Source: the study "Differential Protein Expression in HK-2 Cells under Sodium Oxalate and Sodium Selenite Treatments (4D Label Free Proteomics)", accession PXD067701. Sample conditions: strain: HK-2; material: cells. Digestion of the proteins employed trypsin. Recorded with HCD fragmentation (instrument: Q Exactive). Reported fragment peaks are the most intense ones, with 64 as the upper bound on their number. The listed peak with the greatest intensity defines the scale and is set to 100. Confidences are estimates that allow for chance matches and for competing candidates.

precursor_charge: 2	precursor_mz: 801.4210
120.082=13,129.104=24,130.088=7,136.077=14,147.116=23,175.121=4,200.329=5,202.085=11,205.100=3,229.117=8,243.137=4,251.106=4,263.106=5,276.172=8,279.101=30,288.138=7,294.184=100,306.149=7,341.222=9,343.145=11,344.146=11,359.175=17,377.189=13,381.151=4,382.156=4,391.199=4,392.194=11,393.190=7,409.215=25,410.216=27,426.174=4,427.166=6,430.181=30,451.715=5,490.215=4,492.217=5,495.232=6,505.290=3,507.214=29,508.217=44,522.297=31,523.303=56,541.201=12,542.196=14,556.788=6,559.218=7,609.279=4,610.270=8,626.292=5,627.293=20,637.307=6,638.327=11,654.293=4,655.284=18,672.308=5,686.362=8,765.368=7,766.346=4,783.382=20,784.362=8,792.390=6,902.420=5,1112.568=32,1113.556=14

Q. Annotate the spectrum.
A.
147.116	y1
765.368	y7
902.420	y8
451.715	y8++
1112.568	y10
556.788	y10++
205.100	b2
306.149	b3
377.189	b4
129.104	y1-H2O
130.088	y1-NH3
288.138	b3-H2O
359.175	b4-H2O
120.082	immonium F

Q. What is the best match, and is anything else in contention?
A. GFTAIPLHGQMSQSK - 98%